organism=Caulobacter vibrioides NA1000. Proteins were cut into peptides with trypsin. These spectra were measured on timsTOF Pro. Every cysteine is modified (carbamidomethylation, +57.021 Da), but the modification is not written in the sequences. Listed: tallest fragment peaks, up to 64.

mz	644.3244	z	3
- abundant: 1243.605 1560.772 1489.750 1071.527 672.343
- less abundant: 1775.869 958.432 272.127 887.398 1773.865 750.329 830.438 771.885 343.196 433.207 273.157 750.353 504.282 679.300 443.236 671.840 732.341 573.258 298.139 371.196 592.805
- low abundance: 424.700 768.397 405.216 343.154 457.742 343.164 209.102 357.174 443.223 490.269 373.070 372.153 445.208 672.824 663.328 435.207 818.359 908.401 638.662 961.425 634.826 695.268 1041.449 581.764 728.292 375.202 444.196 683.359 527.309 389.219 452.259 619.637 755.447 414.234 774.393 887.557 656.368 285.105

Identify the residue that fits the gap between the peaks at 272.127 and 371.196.
The gap equals 99.069 and corresponds to valine (V), which has a residue mass of 99.068.

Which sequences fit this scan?
* GVDVAFVTALAHACALCR (99%)

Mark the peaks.
int AH: 209.102
b3+: 272.127
a4+: 343.196
b4+: 371.196
int DVAF: 433.207
y7++: 444.196
parent-NH3+++: 638.662
y12-NH3++: 663.328
y12++: 671.840
y5+: 679.300
y6+: 750.329
y14-H2O++: 771.885
y15++: 830.438
y7+: 887.398
y8+: 958.432
y9+: 1071.527
y11+: 1243.605
y13+: 1489.750
y14+: 1560.772

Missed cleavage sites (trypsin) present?
Missed cleavages: none.

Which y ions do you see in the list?
y5, y6, y7, y8, y9, y11, y12, y13, y14 and y15.

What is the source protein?
Leucyl aminopeptidase (CCNA_03032, A0A0H3CDR6), residues 136 to 153.